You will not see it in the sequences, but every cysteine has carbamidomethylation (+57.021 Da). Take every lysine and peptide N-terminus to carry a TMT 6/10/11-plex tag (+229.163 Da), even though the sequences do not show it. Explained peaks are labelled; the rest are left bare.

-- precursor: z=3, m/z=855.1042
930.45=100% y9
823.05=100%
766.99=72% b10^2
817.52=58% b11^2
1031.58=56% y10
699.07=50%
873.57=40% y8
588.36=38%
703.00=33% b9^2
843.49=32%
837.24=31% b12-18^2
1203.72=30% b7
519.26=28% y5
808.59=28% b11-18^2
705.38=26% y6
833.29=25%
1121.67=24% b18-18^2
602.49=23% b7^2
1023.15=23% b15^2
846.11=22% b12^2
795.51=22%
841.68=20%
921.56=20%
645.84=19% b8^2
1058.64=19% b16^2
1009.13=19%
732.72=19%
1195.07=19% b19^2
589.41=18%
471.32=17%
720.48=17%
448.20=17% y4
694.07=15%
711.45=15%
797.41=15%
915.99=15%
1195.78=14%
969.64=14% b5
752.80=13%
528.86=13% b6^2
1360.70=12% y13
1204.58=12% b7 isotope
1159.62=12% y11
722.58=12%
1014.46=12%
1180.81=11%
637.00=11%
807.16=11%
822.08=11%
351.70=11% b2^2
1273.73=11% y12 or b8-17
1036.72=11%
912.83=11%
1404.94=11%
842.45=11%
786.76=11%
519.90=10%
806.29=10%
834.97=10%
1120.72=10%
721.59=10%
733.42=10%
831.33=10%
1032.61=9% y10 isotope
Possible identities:
1. KDD(-h2o)GISFSNQTGPAWAGSER (likely, 70%)
2. KD(-h2o)DGISFSNQTGPAWAGSER (unlikely, 15%)
Positional isomers that this scan does not fully resolve.
From protein: Eukaryotic translation initiation factor 2 subunit 2 (EIF2S2, P20042)
Location: 153-172
Taxon: Homo sapiens
Measured neutral mass: 2562.291 Da

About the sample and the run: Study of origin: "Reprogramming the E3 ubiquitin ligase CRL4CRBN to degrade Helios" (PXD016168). Organism(s): Homo sapiens. Proteins were subjected to digestion with trypsin. Data were collected with CID fragmentation on Orbitrap Fusion Lumos. MS2 resolution: low (0.5 m/z tolerance).